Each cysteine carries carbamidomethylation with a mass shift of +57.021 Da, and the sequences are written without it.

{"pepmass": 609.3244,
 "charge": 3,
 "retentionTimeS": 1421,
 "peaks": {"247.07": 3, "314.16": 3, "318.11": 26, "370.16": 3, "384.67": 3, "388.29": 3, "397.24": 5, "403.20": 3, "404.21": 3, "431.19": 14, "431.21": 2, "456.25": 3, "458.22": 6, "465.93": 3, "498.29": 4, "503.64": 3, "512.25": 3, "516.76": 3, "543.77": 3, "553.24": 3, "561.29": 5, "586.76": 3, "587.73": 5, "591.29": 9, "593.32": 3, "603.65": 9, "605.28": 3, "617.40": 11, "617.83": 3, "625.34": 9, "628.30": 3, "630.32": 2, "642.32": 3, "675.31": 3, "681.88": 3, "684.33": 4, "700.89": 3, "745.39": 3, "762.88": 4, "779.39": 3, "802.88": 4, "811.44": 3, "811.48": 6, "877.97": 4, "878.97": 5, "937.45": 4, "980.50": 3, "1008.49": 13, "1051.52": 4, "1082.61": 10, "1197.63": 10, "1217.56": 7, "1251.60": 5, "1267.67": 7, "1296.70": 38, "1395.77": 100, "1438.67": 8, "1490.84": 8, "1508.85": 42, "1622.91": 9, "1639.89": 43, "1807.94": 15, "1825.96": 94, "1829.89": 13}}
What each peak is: y13 1395.77; precursor 1825.96; y15 1639.89; y14 1508.85; y12 1296.70; b3 318.11; b4 431.19; y6 617.40; y10 1082.61; y11 1197.63; precursor-NH3+++ 603.65; y14-H2O 1490.84; b14 1438.67; y8 811.48; y8-H2O++ 397.24; b13++ 684.33; y16++ 877.97; y15-H2O++ 811.44; b11++ 605.28; y3 388.29; a4 403.20; int. DM 247.07; b5-H2O 512.25; b13-H2O++ 675.31
Best match: ADMIVVDRDGHSAALKK
Confidence: confident
Modified residues: none | Chemical formula: C77H132N24O25S | Matched intensity: 70% | Bonds covered: 11 of 16 | Source protein: 1-acyl-sn-glycerol-3-phosphate acyltransferase (CCNA_02302, A0A0H3CA30) | Residues: 114-130 | Neutral mass: 1824.951 Da | Residues whose order the peaks leave open: R8-D9, G10-H11, S12-A13, L15-K17

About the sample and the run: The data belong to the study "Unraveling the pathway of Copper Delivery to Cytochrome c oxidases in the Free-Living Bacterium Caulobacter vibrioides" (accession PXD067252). The sample is from Caulobacter vibrioides NA1000. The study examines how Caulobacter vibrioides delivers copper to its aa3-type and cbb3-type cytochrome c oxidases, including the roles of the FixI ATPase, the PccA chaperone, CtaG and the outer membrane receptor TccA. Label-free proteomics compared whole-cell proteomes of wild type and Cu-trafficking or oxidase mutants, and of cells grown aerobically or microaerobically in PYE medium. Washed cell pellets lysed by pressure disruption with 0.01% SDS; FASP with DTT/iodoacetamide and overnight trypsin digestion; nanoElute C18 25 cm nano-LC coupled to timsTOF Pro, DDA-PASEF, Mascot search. Conditions of this sample: strain: NA1000; material: whole cells. The proteins had been digested by trypsin. MS used: timsTOF Pro.